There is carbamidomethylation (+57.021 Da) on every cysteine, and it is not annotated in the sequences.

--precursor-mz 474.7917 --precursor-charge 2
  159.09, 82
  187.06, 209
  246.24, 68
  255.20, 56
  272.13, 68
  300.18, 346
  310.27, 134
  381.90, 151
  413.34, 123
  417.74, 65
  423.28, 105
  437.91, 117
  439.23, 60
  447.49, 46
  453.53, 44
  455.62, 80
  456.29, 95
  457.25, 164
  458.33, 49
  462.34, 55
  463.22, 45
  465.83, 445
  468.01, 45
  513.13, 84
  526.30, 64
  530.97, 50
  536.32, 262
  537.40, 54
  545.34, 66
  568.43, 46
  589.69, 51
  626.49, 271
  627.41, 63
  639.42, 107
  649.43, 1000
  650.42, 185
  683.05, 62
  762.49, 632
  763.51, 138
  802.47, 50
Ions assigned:
y2 +YK: 310.27
y3 +L: 423.28
y4 +L: 536.32
y5 +L: 649.43
y6 +I: 762.49
y6^2+: 381.90
b2 +DA: 187.06
b3 +I: 300.18
b4 +L: 413.34
b5 +L: 526.30
b6 +L: 639.42
b7 +Y: 802.47
a2: 159.09
a3: 272.13
parent-H2O^2+: 465.83
y4 isotope: 537.40
y5 isotope: 650.42
y6 isotope: 763.51
Sequence: DAILLLYK
P(correct): 99%
Modified residues: none
Chemical formula: C46H77N9O12
Observed mass: 947.569 Da
Residues whose order the peaks leave open: D1-A2

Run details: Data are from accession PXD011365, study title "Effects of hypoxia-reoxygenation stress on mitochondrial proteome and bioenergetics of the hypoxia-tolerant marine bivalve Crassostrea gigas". Species of origin: Magallana gigas. Experimental condition: material: gill mitochondria; extract: phosphoprotein-enriched mitochondrial proteins. Protease: trypsin. Fragments were measured at unit resolution, so match them within 0.5 m/z.